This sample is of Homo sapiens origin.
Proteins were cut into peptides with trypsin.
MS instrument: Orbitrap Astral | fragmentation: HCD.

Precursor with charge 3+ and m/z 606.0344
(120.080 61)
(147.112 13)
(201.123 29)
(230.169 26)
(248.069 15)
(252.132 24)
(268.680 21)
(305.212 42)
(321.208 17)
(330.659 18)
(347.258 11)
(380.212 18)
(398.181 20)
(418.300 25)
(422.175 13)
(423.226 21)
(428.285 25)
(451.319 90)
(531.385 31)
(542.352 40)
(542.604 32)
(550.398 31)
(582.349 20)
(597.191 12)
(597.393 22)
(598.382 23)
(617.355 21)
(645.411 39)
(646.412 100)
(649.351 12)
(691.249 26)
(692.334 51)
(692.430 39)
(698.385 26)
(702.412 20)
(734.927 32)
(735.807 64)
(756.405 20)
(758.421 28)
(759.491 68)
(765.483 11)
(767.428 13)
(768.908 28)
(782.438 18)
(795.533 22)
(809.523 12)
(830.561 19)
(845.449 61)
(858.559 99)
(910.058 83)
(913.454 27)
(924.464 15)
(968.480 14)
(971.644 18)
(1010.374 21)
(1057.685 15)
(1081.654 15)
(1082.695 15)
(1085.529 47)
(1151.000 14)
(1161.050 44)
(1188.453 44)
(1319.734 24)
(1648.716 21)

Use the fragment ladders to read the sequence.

The 3+ precursor ion, m/z 606.0344, has neutral mass 1815.081 Da.

y series, C-terminal end first, starting from the mass of water plus a proton (19.018):
y1 451.319: +432.301 = K(+304.21)
y2 598.382: +147.063 = F
y3 758.421: +160.039 = C(+57.02)
y4 845.449: +87.028 = S
MH+ - last y ion: 970.64 = an unread stretch

b ions in order from the N-terminus, measured from a proton (1.007):
b1 418.300: +417.293 = L/I with the terminal +304.21
b2 531.385: +113.085 = L/I
b3 646.412: +115.027 = D
b4 759.491: +113.079 = L/I
b5 858.559: +99.068 = V
b6 971.644: +113.085 = L/I

Sequence matched: (+304.21)-ILDLVISC(+57.02)FK(+304.21) (theoretical mass 1815.083 Da). The masses do not tell L from I, so that choice is not read from the ladders.

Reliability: almost certain, 99%
Marked peaks: 120.080 [imm(F)], 305.212 [intact tag], 418.300 [b1], 423.226 [y4^2+], 451.319 [y1], 531.385 [b2], 598.382 [y2], 646.412 [b3], 758.421 [y3], 759.491 [b4], 830.561 [a5], 845.449 [y4], 858.559 [b5], 971.644 [b6]